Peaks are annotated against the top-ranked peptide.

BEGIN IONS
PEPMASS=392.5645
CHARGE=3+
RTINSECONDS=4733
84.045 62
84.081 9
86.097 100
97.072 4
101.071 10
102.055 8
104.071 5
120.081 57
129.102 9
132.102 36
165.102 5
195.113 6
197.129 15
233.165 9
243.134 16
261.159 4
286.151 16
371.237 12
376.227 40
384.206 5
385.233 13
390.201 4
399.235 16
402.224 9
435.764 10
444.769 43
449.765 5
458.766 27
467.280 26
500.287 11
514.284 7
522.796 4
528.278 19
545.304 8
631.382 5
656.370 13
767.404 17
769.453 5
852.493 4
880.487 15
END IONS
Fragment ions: [(132.10, "y1 +L"), (286.15, "b2 +RE"), (399.24, "b3 +L"), (528.28, "b4 +E"), (656.37, "b5 +K"), (769.45, "b6 +L"), (385.23, "b6(2+)"), (458.77, "b7(2+) +F"), (522.80, "b8(2+) +Q"), (243.13, "y2-NH3"), (390.20, "y3-NH3"), (631.38, "y5-NH3"), (376.23, "b6-H2O(2+)"), (449.77, "b7-H2O(2+)"), (514.28, "b8-NH3(2+)"), (371.24, "a3"), (500.29, "a4"), (233.17, "int LF-CO"), (261.16, "int LF"), (84.05, "imm. E-H2O"), (84.08, "imm. K-NH3"), (86.10, "imm. L/I"), (101.07, "imm. Q"), (102.06, "imm. E"), (120.08, "imm. F")]
Suggested sequence: RELEKLFQL (99%)
Modified residues: none
Calculated mass: 1174.6710 Da
Error: +0.6 ppm
Bonds covered: 7 of 8
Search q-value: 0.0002
Residues whose order the peaks leave open: R1-E2

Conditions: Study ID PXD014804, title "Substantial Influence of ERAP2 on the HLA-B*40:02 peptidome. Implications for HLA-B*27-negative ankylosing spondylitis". Source organism: Homo sapiens. No protease was added before measurement. Setup: Q Exactive, HCD.